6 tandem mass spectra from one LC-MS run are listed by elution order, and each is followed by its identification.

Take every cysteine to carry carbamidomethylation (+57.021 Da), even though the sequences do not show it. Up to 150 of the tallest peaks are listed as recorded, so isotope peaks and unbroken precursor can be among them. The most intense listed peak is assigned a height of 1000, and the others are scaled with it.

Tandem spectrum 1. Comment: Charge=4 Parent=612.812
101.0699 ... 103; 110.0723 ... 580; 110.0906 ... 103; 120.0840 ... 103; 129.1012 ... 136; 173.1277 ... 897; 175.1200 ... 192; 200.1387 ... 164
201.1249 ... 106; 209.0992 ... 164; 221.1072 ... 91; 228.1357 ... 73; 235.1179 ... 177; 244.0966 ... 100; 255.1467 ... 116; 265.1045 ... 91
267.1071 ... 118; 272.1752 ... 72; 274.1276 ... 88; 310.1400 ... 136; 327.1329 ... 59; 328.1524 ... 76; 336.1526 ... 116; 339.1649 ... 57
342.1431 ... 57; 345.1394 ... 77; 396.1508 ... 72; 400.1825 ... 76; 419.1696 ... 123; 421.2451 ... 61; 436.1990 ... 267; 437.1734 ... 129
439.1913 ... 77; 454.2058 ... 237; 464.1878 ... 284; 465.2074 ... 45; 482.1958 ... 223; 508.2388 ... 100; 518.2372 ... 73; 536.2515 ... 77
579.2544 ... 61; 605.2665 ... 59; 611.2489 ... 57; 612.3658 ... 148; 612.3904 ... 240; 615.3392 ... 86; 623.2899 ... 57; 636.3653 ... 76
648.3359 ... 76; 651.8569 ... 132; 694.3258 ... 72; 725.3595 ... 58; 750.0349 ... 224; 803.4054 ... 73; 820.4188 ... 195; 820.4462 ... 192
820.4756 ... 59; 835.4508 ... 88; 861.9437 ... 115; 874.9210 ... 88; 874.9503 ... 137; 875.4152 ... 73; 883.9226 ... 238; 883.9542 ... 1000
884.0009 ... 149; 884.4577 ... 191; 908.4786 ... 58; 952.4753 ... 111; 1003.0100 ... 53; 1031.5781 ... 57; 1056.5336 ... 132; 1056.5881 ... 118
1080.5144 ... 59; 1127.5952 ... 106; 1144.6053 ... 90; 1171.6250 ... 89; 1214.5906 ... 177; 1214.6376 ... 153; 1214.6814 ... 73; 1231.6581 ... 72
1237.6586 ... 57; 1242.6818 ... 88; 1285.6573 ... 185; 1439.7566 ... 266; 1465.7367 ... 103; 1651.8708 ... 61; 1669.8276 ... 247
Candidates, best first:
1. TVGDATHPTEHASAPRPSSQFVR	90%
Chemical formula: C104H162N34O35; Theoretical neutral mass: 2447.1942 Da; Cleavages seen: 11 of 22; Observed mass: 2447.219 Da
Fragment annotation: 101.0699 is Imm-Q; 110.0723 is Imm-H; 120.0840 is Imm-F; 173.1277 is a(2); 175.1200 is y(1); 201.1249 is b(2); 235.1179 is int(HP); 310.1400 is int(PTE-H2O); 328.1524 is int(PTE); 345.1394 is int(GDAT); 400.1825 is int(PSSQ); 465.2074 is int(HPTE); 536.2515 is int(PTEHA); 651.8569 is y(12)^2; 750.0349 is y(21)^3; 803.4054 is y(7)-NH3; 820.4188 is y(7); 874.9503 is y(16)-H2O^2; 883.9542 is y(16)^2; 884.4577 is y(16)^2+i; 952.4753 is y(17)^2; 1003.0100 is y(18)^2; 1127.5952 is y(10)-NH3; 1144.6053 is y(10); 1214.6376 is y(11)-NH3; 1231.6581 is y(11); 1285.6573 is y(12)-NH3; 1439.7566 is y(13); 1669.8276 is y(15)

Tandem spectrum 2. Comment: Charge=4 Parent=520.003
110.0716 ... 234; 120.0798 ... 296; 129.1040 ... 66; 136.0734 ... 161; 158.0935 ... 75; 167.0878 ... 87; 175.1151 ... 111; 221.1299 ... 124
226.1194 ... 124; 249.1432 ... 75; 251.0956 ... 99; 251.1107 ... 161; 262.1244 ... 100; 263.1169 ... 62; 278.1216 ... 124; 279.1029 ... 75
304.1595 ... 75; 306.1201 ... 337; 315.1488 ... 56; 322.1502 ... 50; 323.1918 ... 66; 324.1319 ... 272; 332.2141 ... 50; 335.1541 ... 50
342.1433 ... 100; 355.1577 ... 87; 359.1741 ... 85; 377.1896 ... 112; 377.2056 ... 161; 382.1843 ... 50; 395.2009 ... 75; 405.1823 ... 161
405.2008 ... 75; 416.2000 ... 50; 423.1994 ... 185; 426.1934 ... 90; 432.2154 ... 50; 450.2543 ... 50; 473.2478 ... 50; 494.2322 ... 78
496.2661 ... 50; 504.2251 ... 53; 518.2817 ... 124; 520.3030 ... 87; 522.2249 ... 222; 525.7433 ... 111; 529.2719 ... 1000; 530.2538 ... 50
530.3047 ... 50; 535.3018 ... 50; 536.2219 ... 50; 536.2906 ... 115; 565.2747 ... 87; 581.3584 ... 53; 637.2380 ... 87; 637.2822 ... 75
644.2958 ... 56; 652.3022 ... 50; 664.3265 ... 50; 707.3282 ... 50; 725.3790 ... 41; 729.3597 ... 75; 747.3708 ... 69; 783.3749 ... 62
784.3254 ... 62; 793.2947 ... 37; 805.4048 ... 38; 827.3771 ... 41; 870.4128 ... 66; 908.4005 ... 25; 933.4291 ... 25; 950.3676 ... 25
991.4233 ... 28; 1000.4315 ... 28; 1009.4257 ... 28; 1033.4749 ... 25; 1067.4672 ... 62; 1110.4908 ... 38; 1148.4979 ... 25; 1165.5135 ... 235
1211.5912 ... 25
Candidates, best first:
1. EGHVLQTFDYSRDPQER	99%
Chemical formula: C89H133N27O31; Theoretical neutral mass: 2075.9661 Da; Cleavages seen: 11 of 16; Observed mass: 2075.983 Da
Fragment annotation: 110.0716 is Imm-H; 120.0798 is Imm-F; 136.0734 is Imm-Y; 158.0935 is y(1)-NH3; 175.1151 is y(1); 226.1194 is int(PQ); 304.1595 is y(2); 306.1201 is b(3)-H2O; 324.1319 is b(3); 355.1577 is int(PQE); 395.2009 is a(4); 405.1823 is b(4)-H2O; 423.1994 is b(4); 432.2154 is y(3); 518.2817 is b(5)-H2O; 522.2249 is int(DYSR); 525.7433 is y(8)^2; 529.2719 is y(4); 536.2906 is b(5); 644.2958 is y(5); 664.3265 is b(6); 707.3282 is y(11)^2; 747.3708 is b(7)-H2O; 783.3749 is y(6)-NH3; 870.4128 is y(7)-NH3; 1033.4749 is y(8)-NH3; 1148.4979 is y(9)-NH3; 1165.5135 is y(9)

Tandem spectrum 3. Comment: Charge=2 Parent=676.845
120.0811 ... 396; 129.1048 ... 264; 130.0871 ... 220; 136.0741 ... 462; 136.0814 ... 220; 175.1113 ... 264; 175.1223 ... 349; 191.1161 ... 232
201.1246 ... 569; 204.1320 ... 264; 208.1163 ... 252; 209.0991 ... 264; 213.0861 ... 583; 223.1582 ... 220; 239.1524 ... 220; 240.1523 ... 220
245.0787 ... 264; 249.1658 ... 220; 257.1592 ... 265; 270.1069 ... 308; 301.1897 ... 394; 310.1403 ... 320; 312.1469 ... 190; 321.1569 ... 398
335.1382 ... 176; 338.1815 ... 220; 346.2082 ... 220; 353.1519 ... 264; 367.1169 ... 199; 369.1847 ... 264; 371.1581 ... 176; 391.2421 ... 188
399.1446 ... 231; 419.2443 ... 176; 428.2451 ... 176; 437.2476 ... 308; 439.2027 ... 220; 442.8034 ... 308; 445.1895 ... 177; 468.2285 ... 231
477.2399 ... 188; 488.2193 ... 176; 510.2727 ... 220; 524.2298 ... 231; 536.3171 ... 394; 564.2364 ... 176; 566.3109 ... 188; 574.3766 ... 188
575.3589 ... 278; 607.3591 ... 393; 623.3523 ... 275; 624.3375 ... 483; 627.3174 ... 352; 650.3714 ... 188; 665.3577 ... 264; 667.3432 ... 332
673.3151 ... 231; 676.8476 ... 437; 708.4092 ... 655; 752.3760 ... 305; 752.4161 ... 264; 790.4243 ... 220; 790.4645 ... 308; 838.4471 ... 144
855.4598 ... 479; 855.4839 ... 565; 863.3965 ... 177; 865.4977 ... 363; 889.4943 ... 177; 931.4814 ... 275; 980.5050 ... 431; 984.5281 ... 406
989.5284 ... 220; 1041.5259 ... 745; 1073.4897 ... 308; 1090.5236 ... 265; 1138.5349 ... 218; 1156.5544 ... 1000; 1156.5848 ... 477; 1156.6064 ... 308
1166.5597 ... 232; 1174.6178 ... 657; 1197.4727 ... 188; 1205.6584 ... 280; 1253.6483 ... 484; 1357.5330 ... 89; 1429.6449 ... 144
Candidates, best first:
1. VPDGEFTAVVYR	99%
Chemical formula: C62H93N15O19; Theoretical neutral mass: 1351.6772 Da; Cleavages seen: 11 of 11; Observed mass: 1351.675 Da
Fragment annotation: 120.0811 is Imm-F; 136.0741 is Imm-Y; 175.1223 is y(1); 321.1569 is y(2)-NH3; 338.1815 is y(2); 369.1847 is b(4); 419.2443 is y(7)-H2O^2; 428.2451 is y(7)^2; 437.2476 is y(3); 536.3171 is y(4); 607.3591 is y(5); 627.3174 is y(11)^2; 676.8476 is p^2; 708.4092 is y(6); 838.4471 is y(7)-NH3; 855.4839 is y(7); 984.5281 is y(8); 1041.5259 is y(9); 1138.5349 is y(10)-H2O; 1156.5544 is y(10); 1253.6483 is y(11)

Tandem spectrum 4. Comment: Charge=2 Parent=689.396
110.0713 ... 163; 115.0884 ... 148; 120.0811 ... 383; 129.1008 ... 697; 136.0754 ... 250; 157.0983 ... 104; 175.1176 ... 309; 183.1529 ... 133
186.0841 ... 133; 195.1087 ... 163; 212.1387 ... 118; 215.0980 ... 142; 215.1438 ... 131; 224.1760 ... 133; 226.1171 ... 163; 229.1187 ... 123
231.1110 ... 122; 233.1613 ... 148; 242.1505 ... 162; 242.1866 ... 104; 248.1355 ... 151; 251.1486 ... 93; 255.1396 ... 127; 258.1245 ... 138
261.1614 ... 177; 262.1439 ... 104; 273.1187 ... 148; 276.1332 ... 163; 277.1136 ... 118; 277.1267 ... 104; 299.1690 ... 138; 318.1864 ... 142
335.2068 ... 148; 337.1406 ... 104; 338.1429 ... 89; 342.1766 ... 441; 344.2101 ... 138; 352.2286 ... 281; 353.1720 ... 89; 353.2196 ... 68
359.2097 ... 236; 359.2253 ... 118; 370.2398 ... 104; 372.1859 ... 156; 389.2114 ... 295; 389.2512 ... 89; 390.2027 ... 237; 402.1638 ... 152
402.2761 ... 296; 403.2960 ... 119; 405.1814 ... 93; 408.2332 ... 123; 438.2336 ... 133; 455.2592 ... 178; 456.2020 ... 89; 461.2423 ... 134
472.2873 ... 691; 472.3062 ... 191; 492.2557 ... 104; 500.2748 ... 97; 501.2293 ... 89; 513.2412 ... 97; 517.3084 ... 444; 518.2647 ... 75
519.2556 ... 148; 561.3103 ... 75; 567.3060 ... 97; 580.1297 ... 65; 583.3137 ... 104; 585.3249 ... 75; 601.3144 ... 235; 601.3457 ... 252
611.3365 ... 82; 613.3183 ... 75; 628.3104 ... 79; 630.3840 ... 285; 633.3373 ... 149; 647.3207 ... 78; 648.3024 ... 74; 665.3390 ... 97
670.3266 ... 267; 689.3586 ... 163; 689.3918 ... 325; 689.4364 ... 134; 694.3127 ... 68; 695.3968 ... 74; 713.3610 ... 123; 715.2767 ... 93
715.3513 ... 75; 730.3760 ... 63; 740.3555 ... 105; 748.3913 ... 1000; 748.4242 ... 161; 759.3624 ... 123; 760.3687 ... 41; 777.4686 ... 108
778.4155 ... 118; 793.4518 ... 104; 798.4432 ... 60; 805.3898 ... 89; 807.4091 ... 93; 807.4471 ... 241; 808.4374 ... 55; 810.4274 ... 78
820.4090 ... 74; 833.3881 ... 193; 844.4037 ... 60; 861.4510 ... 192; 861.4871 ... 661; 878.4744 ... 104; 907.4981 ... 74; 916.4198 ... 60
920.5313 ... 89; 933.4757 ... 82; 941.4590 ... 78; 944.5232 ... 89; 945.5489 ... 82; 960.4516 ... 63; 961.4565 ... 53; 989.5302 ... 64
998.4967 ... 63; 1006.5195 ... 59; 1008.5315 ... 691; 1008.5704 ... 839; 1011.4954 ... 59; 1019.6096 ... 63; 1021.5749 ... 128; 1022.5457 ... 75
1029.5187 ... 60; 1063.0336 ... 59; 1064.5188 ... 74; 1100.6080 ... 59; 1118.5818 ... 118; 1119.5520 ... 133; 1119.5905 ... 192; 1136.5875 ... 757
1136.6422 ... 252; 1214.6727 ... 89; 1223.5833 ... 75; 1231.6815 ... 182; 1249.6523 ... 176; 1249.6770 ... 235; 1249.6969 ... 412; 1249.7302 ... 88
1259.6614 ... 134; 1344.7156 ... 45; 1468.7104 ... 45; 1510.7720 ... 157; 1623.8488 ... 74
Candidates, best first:
1. KLQFLFELPSR	99%
Chemical formula: C66H104N16O16; Theoretical neutral mass: 1376.7816 Da; Cleavages seen: 9 of 10; Observed mass: 1376.777 Da
Fragment annotation: 120.0811 is Imm-F; 175.1176 is y(1); 224.1760 is b(2)-H2O; 242.1866 is b(2); 342.1766 is y(3)-NH3; 352.2286 is b(3)-H2O; 353.2196 is b(3)-NH3; 359.2097 is y(3); 370.2398 is b(3); 390.2027 is int(LFE); 455.2592 is y(4)-NH3; 472.2873 is y(4); 517.3084 is b(4); 583.3137 is y(5)-H2O; 730.3760 is y(6)-H2O; 748.3913 is y(6); 777.4686 is b(6); 861.4871 is y(7); 1008.5704 is y(8); 1019.6096 is b(8); 1118.5818 is y(9)-H2O; 1119.5905 is y(9)-NH3; 1136.5875 is y(9); 1231.6815 is y(10)-H2O; 1249.6969 is y(10)

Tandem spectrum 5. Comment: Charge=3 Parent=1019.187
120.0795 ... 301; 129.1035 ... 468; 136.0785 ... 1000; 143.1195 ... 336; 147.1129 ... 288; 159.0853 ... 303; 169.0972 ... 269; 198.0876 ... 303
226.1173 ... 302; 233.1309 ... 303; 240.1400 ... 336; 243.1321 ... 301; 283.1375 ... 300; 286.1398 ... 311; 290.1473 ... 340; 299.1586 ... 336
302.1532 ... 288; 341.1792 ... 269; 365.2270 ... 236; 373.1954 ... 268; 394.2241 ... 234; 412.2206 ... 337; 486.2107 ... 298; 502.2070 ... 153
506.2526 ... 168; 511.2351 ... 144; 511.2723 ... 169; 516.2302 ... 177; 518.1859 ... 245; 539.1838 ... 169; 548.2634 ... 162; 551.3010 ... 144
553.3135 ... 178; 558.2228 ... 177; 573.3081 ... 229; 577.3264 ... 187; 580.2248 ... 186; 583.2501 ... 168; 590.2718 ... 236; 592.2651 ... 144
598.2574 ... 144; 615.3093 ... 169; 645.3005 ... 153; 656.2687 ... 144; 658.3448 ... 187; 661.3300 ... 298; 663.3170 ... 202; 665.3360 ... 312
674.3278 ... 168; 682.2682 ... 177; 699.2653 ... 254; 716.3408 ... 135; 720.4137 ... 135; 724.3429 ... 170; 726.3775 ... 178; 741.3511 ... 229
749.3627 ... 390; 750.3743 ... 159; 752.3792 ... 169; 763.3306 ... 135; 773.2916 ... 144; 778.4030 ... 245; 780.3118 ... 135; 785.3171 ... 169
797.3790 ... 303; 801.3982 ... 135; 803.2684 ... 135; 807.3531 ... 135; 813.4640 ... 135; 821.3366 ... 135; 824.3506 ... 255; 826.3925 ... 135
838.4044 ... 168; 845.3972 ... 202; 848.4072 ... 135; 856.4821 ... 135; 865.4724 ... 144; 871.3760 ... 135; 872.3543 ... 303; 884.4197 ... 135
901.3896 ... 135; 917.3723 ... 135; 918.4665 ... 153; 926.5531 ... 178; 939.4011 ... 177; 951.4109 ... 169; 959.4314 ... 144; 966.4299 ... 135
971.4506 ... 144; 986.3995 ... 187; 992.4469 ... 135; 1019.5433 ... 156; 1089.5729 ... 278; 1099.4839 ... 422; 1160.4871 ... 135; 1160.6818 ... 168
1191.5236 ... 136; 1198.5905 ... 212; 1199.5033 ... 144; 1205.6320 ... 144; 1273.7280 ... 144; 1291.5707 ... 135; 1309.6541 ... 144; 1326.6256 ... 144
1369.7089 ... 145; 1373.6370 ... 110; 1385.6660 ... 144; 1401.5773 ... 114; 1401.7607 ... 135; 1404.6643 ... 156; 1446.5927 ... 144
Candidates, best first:
1. INKAEKEIYALQNTLQVLNSCNSNYK	90%
Chemical formula: C132H215N37O44S; Theoretical neutral mass: 3054.5444 Da; Cleavages seen: 9 of 25; Observed mass: 3054.539 Da
Fragment annotation: 129.1035 is y(1)-H2O; 136.0785 is Imm-Y; 147.1129 is y(1); 785.3171 is y(6); 856.4821 is b(15)-H2O^2; 865.4724 is b(15)^2; 872.3543 is y(7); 986.3995 is y(8); 1089.5729 is b(9); 1099.4839 is y(9); 1273.7280 is b(11); 1326.6256 is y(11); 1401.7607 is b(12)

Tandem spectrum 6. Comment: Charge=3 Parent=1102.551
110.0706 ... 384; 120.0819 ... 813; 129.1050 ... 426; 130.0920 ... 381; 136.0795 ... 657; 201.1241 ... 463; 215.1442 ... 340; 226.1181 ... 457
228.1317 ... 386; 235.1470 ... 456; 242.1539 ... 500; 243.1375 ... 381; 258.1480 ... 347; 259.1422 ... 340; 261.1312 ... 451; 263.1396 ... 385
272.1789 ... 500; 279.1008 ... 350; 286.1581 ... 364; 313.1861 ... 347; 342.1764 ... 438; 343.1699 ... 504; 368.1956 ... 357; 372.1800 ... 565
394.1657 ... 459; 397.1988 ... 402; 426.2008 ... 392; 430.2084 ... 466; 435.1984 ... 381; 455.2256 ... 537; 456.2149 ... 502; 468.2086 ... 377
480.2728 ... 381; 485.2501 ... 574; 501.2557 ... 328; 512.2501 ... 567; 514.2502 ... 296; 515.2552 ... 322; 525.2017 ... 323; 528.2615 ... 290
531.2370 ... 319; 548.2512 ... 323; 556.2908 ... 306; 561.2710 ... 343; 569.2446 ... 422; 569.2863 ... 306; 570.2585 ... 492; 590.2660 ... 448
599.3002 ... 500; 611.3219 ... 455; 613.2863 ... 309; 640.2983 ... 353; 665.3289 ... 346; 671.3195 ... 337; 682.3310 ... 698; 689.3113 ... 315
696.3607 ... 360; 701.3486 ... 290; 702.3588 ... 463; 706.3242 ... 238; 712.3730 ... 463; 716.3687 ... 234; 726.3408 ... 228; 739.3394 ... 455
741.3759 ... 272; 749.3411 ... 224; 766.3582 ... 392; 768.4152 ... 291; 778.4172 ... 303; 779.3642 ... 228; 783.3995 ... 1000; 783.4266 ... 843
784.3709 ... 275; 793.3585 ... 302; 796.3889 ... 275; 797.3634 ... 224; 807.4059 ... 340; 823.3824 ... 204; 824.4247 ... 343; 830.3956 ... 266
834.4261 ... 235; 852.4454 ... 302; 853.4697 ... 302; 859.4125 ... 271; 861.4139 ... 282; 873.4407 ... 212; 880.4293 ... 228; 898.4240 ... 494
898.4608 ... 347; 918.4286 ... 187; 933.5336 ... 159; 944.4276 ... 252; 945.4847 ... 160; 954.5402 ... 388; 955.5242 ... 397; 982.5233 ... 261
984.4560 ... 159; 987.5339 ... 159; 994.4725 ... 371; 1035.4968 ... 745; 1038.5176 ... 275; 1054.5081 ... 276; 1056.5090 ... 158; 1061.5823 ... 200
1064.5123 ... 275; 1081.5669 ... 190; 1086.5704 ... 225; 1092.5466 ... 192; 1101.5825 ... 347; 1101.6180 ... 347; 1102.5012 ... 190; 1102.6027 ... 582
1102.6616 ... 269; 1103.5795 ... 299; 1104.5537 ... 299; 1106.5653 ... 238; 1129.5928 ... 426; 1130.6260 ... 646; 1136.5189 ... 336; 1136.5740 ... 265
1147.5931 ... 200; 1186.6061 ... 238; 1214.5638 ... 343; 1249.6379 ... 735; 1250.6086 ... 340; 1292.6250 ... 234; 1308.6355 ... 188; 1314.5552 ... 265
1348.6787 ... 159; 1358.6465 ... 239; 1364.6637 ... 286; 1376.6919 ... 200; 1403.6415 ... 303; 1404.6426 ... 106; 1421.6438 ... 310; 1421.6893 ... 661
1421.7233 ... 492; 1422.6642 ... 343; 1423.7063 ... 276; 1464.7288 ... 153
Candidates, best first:
1. VYDQGGPALSLNSGELGLLGDLTHDAIFNYR	90%
Chemical formula: C147H225N39O48; Theoretical neutral mass: 3304.6364 Da; Cleavages seen: 12 of 30; Observed mass: 3304.631 Da
Fragment annotation: 110.0706 is Imm-H; 120.0819 is Imm-F; 235.1470 is a(2); 263.1396 is b(2); 435.1984 is y(3)-NH3; 599.3002 is y(4); 712.3730 is y(5); 783.4266 is y(6); 824.4247 is y(14)^2; 880.4293 is y(7)-H2O; 898.4240 is y(7); 1035.4968 is y(8); 1136.5740 is y(9); 1249.6379 is y(10); 1364.6637 is y(11); 1421.6893 is y(12); 1464.7288 is y(28)^2

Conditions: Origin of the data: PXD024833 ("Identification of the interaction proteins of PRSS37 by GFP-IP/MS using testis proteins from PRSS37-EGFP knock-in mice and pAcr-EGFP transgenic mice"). The sample material stems from Mus musculus. The study seeks interaction partners of the testis serine protease PRSS37. GFP immunoprecipitations from testis lysates of PRSS37-EGFP knock-in heterozygous mice (three) were compared with those from pAcr-EGFP transgenic mice (three), which served as negative controls for nonspecific binding to anti-GFP beads. Testis lysates immunoprecipitated with anti-GFP mAb magnetic beads; SDS elution, TCA precipitation, reduction/alkylation, trypsin digestion; nanoLC C18 90 min gradient on TripleTOF 5600, IDA mode. Sample conditions: material: testis; genotype: PRSS37-EGFP knock-in heterozygous; extract: anti-GFP immunoprecipitation. Proteins were cut into peptides with trypsin. MS/MS acquired on TripleTOF 5600.